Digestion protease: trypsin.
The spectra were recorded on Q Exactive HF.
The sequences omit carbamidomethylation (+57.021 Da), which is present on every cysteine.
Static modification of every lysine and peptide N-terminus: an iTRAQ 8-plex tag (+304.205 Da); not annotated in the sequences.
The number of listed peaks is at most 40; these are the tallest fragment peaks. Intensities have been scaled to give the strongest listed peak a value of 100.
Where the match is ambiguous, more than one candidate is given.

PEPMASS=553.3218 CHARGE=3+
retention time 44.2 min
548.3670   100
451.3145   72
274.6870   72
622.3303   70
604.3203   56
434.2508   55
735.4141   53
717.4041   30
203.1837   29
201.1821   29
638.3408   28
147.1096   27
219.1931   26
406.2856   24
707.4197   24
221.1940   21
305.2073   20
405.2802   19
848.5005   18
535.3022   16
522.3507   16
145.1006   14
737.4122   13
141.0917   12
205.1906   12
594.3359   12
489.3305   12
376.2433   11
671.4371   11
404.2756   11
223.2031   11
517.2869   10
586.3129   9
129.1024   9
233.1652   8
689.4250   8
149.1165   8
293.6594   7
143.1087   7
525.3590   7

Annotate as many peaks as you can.
451.3145: y1 | 548.3670: y2 | 274.6870: y2^2 | 434.2508: b1 | 535.3022: b2 | 622.3303: b3 | 735.4141: b4 | 848.5005: b5 | 517.2869: b2-H2O | 604.3203: b3-H2O | 717.4041: b4-H2O | 594.3359: a3 | 707.4197: a4

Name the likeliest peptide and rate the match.
ETSLLFDPK (99%)